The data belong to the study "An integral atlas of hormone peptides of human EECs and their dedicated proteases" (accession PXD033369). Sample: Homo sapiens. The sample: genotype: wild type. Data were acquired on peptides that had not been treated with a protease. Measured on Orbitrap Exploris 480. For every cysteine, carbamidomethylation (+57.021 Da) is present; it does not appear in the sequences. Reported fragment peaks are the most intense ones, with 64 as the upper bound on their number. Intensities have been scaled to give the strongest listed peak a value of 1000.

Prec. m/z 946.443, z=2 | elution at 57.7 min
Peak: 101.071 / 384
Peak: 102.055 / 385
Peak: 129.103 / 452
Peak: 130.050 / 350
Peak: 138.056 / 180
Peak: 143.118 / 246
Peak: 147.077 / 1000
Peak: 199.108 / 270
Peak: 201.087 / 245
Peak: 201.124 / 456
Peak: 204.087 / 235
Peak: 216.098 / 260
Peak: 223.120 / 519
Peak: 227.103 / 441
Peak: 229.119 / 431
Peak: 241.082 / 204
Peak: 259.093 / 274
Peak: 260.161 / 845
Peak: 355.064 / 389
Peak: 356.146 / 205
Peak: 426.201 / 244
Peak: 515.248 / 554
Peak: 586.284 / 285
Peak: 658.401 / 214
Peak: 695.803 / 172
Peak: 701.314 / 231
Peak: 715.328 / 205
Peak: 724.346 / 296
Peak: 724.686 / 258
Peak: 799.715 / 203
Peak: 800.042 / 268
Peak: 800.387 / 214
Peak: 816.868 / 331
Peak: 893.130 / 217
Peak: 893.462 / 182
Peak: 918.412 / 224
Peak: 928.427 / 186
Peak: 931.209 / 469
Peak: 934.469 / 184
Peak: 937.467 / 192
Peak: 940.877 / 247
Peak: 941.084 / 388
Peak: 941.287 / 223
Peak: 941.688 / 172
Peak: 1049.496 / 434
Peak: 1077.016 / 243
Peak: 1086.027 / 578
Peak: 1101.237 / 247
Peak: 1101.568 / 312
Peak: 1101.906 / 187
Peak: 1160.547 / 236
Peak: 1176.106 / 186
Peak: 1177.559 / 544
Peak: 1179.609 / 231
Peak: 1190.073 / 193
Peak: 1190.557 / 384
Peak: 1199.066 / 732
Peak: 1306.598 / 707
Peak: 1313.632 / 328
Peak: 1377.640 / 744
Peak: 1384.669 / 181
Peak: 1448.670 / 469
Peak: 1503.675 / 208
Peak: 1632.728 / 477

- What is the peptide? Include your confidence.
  {"DLSQAAEQDEM[Oxidation]RLELQ": "almost certain"}

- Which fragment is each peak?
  [(101.07, "imm Q"), (102.06, "imm E"), (130.05, "y1-NH3"), (147.08, "y1"), (201.09, "internal AE"), (201.12, "a2"), (216.10, "internal SQ"), (229.12, "b2"), (260.16, "y2"), (426.20, "b4-H2O"), (515.25, "b5"), (586.28, "b6"), (695.80, "b12++"), (715.33, "b7"), (816.87, "b14++"), (934.47, "y7"), (1049.50, "y8"), (1177.56, "y9"), (1306.60, "y10"), (1313.63, "y11-CH4SO"), (1377.64, "y11"), (1384.67, "y12-CH4SO"), (1448.67, "y12"), (1503.68, "b13"), (1632.73, "b14")]